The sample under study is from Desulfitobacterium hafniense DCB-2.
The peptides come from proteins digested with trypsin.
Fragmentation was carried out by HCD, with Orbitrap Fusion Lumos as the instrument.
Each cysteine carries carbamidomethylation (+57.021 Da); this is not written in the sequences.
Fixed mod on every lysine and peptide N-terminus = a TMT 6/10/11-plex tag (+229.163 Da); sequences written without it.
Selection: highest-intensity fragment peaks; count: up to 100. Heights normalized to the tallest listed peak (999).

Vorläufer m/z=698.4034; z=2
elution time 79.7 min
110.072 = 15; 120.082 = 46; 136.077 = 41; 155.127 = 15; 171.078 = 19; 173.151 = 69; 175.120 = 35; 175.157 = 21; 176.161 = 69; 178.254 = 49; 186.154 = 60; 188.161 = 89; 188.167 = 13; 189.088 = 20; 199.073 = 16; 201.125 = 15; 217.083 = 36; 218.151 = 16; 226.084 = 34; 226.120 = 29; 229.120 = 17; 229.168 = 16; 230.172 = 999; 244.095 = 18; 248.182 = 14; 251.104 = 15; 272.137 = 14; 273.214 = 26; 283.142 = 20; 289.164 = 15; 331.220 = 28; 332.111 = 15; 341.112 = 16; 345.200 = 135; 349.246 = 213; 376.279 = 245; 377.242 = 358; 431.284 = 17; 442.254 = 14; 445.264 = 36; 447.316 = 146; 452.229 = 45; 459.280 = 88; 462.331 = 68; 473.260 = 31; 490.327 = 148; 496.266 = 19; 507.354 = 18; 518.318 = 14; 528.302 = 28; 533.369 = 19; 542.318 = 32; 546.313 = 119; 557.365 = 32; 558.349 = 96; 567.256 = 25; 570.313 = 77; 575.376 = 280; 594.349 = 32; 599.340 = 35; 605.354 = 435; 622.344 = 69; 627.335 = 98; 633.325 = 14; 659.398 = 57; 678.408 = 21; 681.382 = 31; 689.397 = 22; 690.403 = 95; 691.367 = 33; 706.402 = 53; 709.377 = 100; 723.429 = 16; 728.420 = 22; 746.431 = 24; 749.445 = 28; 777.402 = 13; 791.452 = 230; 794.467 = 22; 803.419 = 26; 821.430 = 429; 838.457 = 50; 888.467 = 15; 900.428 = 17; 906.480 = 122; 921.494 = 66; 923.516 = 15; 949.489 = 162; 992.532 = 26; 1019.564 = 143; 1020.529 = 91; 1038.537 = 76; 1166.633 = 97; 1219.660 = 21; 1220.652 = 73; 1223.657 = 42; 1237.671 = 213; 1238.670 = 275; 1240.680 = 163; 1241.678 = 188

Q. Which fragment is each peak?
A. 376.279 = y1 +K; 447.316 = y2 +A; 575.376 = y3 +Q; 690.403 = y4 +D; 791.452 = y5 +T; 906.480 = y6 +D; 1019.564 = y7 +L; 377.242 = b1 +F; 490.327 = b2 +L; 605.354 = b3 +D; 706.402 = b4 +T; 821.430 = b5 +D; 949.489 = b6 +Q; 1020.529 = b7 +A; 557.365 = y3-H2O; 558.349 = y3-NH3; 888.467 = y6-H2O; 803.419 = b5-H2O; 349.246 = a1; 462.331 = a2; 678.408 = a4; 921.494 = a6; 992.532 = a7; 689.397 = parent-H2O^2+; 189.088 = internal DT-CO; 199.073 = internal DT-H2O; 201.125 = internal LD-CO; 217.083 = internal DT; 229.120 = internal LD; 244.095 = internal DQ; 332.111 = internal DTD; 120.082 = imm. F; 230.172 = whole tag

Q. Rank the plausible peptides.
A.
1. FLDTDQAK: 0.99

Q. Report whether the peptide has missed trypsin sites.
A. None present.

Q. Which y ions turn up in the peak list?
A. y1, y2, y3, y4, y5, y6 and y7.

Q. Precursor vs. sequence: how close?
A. The theoretical value, m/z 698.3978, yields a relative error of +8.0 ppm.

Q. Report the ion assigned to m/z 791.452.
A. m/z 791.452 is y5: the last 5 residues (TDQAK), charge 1+.